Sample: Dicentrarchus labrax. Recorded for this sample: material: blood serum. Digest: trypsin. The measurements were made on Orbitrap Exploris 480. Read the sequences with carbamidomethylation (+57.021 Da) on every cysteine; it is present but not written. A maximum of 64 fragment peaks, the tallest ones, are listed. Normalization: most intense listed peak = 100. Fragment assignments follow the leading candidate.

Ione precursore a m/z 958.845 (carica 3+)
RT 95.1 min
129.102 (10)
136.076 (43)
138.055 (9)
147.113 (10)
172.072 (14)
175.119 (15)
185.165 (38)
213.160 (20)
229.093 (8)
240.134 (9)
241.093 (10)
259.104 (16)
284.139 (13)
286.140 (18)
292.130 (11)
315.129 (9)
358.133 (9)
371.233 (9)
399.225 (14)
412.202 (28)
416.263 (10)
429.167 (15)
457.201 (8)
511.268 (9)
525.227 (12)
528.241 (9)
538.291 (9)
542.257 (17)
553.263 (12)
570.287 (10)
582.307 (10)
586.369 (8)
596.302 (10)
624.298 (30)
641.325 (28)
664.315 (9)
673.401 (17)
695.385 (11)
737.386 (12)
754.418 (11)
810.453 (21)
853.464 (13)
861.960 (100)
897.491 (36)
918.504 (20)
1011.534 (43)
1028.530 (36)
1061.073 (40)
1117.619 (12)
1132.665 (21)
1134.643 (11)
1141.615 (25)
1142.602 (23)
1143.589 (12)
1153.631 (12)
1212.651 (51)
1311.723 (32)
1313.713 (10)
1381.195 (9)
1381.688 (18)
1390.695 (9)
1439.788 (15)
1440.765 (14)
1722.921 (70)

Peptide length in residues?
Length: 27 residues.

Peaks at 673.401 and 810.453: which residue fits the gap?
The peaks are 137.052 apart, matching histidine (H) with residue mass 137.059.

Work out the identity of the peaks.
175.119  y1 +R
416.263  y3 +LQ
586.369  y5 +AV
673.401  y6 +S
810.453  y7 +H
897.491  y8 +S
1028.530  y9 +M
1141.615  y10 +L
1212.651  y11 +A
1311.723  y12 +V
1439.788  y13 +Q
1722.921  y15 +PW
861.960  y15^2
918.504  y16^2 +I
1011.534  y18^2 +GE
1061.073  y19^2 +V
1117.619  y20^2 +I
213.160  b2 +IV
570.287  b6
641.325  b7 +A
754.418  b8 +I
553.263  b6-NH3
624.298  b7-NH3
737.386  b8-NH3
185.165  a2
172.072  internal GN
229.093  internal GGN
284.139  internal PW
286.140  internal VGE
315.129  internal NEA
358.133  internal GGNE
399.225  internal IVGE
511.268  internal PWQV
582.307  internal PWQVA
695.385  internal PWQVAL

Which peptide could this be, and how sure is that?
IVGGNEAIVGEIPWQVALMSHSAVLQR
Reliability: high, 99%

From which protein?
Coagulation factor IX (f9b, A0A8P4GRJ5), residues 323 to 349.

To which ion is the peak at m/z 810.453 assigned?
What appears at m/z 810.453 is y7, namely the last 7 residues (HSAVLQR), charge 1+.

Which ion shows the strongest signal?
For m/z 861.960, the assignment is y15^2: the last 15 residues (PWQVALMSHSAVLQR), charge 2+.